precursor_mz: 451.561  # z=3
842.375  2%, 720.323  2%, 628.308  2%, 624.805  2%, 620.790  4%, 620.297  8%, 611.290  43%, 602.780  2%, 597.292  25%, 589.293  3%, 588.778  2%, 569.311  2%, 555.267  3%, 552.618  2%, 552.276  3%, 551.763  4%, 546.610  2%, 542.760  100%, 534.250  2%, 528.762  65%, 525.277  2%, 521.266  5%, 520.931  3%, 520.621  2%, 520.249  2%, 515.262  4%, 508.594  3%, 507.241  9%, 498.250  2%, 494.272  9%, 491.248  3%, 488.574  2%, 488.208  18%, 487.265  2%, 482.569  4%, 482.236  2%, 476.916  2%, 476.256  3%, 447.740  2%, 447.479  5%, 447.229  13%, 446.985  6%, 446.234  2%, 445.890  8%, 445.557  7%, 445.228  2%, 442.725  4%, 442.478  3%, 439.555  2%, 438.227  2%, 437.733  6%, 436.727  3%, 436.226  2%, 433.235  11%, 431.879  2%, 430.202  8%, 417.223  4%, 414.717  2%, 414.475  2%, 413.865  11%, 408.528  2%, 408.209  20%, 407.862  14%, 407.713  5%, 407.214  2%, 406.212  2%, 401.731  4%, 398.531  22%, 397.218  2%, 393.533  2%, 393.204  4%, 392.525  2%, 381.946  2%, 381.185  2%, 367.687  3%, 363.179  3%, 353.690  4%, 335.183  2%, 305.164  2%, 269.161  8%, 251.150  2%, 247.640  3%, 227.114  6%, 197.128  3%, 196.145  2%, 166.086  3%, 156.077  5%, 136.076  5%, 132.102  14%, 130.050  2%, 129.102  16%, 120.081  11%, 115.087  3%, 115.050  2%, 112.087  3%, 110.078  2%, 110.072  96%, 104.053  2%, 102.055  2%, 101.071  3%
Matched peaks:
ion	m/z
b10++	542.760
imm(H)	110.072
b11++	611.290
b4	488.208
y1	132.102
y8++	433.235
b9++	507.241
y5	494.272
y2	269.161
b7++	430.202
p-NH3+++	445.890
p-H2O+++	445.557
b2-NH3	227.114
imm(R-NH3)	112.087
imm(Q)	101.071
y10++	555.267
y5++	247.640
int(PGAH)	363.179
y11-NH3++	624.805
b11-NH3++	602.780
y9-NH3++	482.236
imm(E)	102.055
b10-NH3++	534.250
y4	397.218
b7-NH3	842.375
y2-H2O	251.150
Candidate peptides:
#1 SREDSQRPGAHL - near certain, 99%
PTMs: none
Calculated mass: 1351.6593 Da
Cleavages seen: 7 of 11
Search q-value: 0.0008
Observed mass: 1351.661 Da

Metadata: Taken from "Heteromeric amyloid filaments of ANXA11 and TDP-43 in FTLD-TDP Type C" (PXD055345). The origin of the sample is Homo sapiens. Recorded for this sample: material: prefrontal cortex, sarkosyl-insoluble filament extract; clinical group: FTLD-TDP type C; extract: sarkosyl-insoluble, chymotrypsin digest; fraction: 2. The digesting enzyme was chymotrypsin. Peptides were fragmented with HCD and the spectra were recorded on Q Exactive Plus.